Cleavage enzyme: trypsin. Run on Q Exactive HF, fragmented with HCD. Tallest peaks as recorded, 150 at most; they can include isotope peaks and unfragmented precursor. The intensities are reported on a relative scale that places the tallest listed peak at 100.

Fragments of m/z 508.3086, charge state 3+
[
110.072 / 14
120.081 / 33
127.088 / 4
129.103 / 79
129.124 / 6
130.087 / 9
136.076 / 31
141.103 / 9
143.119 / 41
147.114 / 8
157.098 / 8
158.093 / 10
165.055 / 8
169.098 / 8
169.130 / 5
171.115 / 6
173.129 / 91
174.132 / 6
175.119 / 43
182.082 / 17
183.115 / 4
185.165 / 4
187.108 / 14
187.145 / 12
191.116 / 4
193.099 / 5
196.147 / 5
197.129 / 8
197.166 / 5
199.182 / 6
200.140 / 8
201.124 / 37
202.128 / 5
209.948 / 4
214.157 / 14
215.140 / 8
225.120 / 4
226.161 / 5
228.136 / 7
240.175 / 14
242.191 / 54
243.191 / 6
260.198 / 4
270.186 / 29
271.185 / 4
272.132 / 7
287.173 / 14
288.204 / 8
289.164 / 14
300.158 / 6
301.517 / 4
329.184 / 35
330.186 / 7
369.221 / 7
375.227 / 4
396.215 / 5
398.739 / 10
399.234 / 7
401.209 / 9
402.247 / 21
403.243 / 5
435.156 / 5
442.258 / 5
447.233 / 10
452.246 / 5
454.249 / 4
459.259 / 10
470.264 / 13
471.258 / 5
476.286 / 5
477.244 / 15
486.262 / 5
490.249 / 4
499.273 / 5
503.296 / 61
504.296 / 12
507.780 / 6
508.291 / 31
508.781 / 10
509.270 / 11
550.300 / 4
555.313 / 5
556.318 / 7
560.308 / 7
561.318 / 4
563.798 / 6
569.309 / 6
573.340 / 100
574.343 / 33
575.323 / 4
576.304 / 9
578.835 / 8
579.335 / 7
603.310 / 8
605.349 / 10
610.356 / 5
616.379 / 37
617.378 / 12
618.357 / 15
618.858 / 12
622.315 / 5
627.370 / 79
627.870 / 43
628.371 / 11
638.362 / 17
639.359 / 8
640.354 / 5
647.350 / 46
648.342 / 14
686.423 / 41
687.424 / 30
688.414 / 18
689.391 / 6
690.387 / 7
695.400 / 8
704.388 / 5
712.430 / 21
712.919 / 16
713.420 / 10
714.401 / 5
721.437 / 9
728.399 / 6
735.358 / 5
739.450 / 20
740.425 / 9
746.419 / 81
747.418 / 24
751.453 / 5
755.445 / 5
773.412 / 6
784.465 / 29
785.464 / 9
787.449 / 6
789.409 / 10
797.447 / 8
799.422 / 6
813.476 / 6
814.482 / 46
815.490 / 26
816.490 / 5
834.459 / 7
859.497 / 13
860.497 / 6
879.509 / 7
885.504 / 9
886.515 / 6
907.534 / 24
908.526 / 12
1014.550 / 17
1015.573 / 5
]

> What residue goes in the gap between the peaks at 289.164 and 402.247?
That is a gap of 113.083, so it matches leucine or isoleucine (L/I) (residue mass 113.084).

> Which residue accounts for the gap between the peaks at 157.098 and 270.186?
The match is leucine or isoleucine (L/I): gap 113.088, residue mass 113.084.

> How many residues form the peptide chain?
Residue count: 14.

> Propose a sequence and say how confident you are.
1. VGIPK[+14.0157]ETPALTINR: fairly confident

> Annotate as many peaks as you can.
a2	129.103
b2	157.098
y1-NH3	158.093
y1	175.119
a3	242.191
b3	270.186
y2-NH3	272.132
y2	289.164
internal-TIN	329.184
internal-TIN 13C	330.186
y3	402.247
internal-PK[+14.0157]ET	470.264
y4-NH3	486.262
y9-NH3^2	499.273
y4	503.296
y4 13C	504.296
y10^2	578.835
y10^2 13C	579.335
internal-PALTIN	610.356
y5	616.379
y5 13C	617.378
y11-H2O^2	618.357
y11-H2O^2 13C	618.858
y11^2	627.370
y11^2 13C	627.870
y11^2 13C2	628.371
y13^2	712.430
b7-H2O	721.437
b7	739.450
y7	784.465
y7 13C	785.464
y8	885.504
y8 13C	886.515
b9	907.534
y9	1014.550

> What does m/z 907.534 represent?
Peak at m/z 907.534, assigned b9: the first 9 residues (VGIPKETPA), charge 1+.

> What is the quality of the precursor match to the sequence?
The m/z should be 508.3032 in theory, so the error is +10.6 ppm.

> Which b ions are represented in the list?
b2, b3, b7 and b9.

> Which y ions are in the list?
y1, y2, y3, y4, y5, y7, y8, y9, y10, y11 and y13.